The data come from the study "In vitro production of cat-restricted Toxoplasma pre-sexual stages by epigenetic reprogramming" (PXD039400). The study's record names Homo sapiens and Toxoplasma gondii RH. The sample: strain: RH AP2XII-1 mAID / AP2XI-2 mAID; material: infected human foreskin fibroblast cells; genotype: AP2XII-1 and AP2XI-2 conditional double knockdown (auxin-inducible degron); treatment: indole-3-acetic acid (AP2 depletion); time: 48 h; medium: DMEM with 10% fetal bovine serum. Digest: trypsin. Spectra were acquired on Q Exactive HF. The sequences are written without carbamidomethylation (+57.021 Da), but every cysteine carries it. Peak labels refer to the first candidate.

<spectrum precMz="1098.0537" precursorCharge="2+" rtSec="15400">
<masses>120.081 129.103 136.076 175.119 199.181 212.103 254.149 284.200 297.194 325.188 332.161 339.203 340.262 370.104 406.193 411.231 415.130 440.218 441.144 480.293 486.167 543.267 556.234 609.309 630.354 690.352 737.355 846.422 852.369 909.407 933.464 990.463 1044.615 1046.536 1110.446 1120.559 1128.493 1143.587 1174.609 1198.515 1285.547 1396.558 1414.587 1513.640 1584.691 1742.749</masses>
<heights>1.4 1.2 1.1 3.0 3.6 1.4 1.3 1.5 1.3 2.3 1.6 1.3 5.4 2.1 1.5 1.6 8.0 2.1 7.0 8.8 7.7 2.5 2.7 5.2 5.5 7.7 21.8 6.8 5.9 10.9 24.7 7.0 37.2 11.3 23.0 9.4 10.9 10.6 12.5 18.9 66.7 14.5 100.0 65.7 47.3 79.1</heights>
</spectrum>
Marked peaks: 175.119 (y1 +R), 737.355 (y6), 909.407 (y8 +GD), 1198.515 (y10 +AW[+31.9898]), 1285.547 (y11 +S), 1414.587 (y12 +E), 1513.640 (y13 +V), 1584.691 (y14 +A), 1742.749 (y16 +GT), 340.262 (b3 +ILL), 1110.446 (y9-NH3), 1396.558 (y12-H2O), 199.181 (a2), 120.081 (immonium F)
Best candidate: ILLLGTAVESAW[+31.9898]GDEQSAFR (confidence 0.90)
Calculated monoisotopic mass: 2194.0906 Da
Cleavages seen: 10 of 19
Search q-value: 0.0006